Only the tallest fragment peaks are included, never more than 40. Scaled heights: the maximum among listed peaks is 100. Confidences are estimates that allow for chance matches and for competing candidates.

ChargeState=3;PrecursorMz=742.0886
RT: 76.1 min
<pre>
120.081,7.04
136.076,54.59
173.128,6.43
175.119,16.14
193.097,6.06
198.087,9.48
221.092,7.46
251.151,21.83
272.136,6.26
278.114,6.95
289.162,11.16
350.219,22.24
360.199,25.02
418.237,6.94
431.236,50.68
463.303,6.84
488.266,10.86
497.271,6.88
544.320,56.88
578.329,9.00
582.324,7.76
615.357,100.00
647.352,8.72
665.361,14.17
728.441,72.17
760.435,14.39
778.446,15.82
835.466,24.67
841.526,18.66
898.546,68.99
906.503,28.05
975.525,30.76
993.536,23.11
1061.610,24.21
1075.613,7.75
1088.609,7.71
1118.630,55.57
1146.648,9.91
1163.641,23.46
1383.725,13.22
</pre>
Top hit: IHVIDSLGASLGYGLLALAANR
Chance of being right: 98%
Other contenders: none in contention
Modifications: none | Formula: C100H166N28O29 | Monoisotopic mass: 2223.2376 Da | Share of listed intensity explained: 96% | Bond coverage: 20 of 21 | Neutral mass: 2223.244 Da
Annotated peaks:
- immonium Y, 136.08
- y1, 175.12
- internal GY-CO, 193.10
- internal GY, 221.09
- b2, 251.15
- y2-NH3, 272.14
- internal GYG, 278.11
- y2, 289.16
- b3, 350.22
- y3, 360.20
- b8^2+, 418.24
- y4, 431.24
- b4, 463.30
- b10-H2O^2+, 488.27
- b10^2+, 497.27
- y5, 544.32
- b5, 578.33
- b12^2+, 582.32
- y6, 615.36
- b6-H2O, 647.35
- b6, 665.36
- y7, 728.44
- b7-H2O, 760.44
- b7, 778.45
- b8, 835.47
- y8, 841.53
- y9, 898.55
- b9, 906.50
- b10-H2O, 975.53
- b10, 993.54
- y10, 1061.61
- b11-H2O, 1088.61
- y11, 1118.63
- b12, 1163.64
- b14, 1383.73

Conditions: Cleavage enzyme: trypsin. These are HCD spectra acquired on Orbitrap Exploris 480.